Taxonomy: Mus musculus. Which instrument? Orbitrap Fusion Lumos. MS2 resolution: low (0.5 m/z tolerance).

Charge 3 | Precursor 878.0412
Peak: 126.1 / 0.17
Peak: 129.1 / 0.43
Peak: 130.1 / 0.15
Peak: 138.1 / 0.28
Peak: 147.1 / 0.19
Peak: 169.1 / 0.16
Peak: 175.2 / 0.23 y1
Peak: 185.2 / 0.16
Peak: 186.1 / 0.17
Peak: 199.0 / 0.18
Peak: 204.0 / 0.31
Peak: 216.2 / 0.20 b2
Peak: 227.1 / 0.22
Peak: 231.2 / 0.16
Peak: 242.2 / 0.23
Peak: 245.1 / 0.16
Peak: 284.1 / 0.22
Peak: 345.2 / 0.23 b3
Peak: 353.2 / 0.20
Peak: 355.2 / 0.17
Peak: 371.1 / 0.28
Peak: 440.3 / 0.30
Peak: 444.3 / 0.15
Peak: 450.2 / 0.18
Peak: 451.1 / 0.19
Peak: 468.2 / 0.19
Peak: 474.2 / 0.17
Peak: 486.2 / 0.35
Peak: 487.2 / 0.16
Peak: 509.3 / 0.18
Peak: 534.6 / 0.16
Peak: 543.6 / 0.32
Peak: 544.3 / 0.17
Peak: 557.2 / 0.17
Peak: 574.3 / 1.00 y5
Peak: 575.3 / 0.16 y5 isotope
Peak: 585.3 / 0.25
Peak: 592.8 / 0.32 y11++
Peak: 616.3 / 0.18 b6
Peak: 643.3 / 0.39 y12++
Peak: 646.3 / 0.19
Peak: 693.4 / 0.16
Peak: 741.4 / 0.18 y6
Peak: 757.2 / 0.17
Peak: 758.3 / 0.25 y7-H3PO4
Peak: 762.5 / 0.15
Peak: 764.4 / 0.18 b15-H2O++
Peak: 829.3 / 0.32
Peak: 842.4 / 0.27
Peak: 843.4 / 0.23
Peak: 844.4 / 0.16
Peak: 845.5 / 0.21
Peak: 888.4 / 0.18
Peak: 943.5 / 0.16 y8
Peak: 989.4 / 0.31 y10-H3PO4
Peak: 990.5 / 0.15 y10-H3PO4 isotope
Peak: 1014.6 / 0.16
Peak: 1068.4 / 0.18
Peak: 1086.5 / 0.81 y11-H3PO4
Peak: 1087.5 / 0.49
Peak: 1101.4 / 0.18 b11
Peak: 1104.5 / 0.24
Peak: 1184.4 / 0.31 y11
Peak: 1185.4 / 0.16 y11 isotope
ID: SKEPSSPGTDDVFTPGSSDS(ph)PSSQR
Assignment confidence: probable
Precursor error: +1.7 ppm
Matched intensity: 35%
Protein's organism: Mus musculus
Measured neutral mass: 2631.102 Da